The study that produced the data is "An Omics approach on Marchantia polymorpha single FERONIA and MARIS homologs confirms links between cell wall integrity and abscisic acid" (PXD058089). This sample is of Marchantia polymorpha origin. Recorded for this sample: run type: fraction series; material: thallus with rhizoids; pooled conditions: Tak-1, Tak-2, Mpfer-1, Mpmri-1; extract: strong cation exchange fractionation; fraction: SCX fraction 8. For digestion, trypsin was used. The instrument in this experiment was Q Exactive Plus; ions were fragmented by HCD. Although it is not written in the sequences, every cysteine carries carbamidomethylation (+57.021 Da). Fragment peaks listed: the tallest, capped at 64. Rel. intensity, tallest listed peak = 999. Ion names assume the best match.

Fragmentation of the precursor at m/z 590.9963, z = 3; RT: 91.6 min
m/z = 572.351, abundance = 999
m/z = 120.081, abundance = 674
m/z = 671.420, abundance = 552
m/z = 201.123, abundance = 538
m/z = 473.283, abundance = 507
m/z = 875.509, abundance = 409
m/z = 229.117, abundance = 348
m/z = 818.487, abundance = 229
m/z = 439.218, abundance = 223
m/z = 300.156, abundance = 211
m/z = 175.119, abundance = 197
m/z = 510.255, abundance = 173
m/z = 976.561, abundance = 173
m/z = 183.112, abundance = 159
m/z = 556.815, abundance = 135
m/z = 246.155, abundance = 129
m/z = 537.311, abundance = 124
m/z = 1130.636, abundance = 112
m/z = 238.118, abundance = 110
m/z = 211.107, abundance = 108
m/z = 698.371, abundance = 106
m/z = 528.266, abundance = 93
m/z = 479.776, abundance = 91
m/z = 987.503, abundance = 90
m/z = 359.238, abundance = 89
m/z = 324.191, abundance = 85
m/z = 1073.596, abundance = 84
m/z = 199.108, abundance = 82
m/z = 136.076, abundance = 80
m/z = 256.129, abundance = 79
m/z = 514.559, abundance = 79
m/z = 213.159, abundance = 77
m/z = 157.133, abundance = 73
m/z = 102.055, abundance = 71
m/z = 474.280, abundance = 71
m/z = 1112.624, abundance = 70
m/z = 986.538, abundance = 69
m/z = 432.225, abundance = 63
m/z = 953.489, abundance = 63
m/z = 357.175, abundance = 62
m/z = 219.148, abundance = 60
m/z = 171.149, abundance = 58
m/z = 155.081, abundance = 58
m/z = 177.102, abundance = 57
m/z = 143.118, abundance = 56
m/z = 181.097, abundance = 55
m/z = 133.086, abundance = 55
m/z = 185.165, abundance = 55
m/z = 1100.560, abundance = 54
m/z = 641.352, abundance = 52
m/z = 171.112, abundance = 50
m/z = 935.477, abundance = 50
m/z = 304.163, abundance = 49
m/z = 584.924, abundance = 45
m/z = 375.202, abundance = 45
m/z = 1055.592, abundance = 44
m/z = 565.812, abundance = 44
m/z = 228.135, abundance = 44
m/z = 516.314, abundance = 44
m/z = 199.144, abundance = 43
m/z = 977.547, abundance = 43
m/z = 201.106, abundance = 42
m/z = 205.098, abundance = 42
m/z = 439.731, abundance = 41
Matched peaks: 175.119 (y1) | 246.155 (y2) | 359.238 (y3) | 473.283 (y4) | 572.351 (y5) | 671.420 (y6) | 818.487 (y7) | 875.509 (y8) | 976.561 (y9) | 1073.596 (y10) | 537.311 (y10 2+) | 1130.636 (y11) | 565.812 (y11 2+) | 229.117 (b2) | 528.266 (b5) | 641.352 (b6) | 698.371 (b7) | 953.489 (b10) | 1100.560 (b11) | 479.776 (y9-H2O 2+) | 1055.592 (y10-H2O) | 1112.624 (y11-H2O) | 556.815 (y11-H2O 2+) | 211.107 (b2-H2O) | 324.191 (b3-H2O) | 439.218 (b4-H2O) | 510.255 (b5-H2O) | 935.477 (b10-H2O) | 102.055 (a1) | 201.123 (a2) | 143.118 (internal-LG-CO) | 155.081 (internal-GP) | 171.112 (internal-LG) | 171.149 (internal-VV-CO) | 177.102 (internal-GF-CO) | 181.097 (internal-PT-H2O) | 185.165 (internal-VL-CO) | 199.108 (internal-PT) | 199.144 (internal-VV) | 205.098 (internal-GF) | 213.159 (internal-VL) | 228.135 (internal-NI) | 238.118 (internal-GPT-H2O) | 256.129 (internal-GPT) | 300.156 (internal-LDA) | 304.163 (internal-GFV) | 357.175 (internal-DALG) | 120.081 (imm F)
Matches:
- EVLDALGPTGFVVNIAR, probability 0.99
PTMs: none; Chemical formula: C80H131N21O24; Precursor error: -0.3 ppm; Cleavages seen: 13 of 16; Measured neutral mass: 1769.967 Da; Stretches of unproven order: E1-V2, L3-A5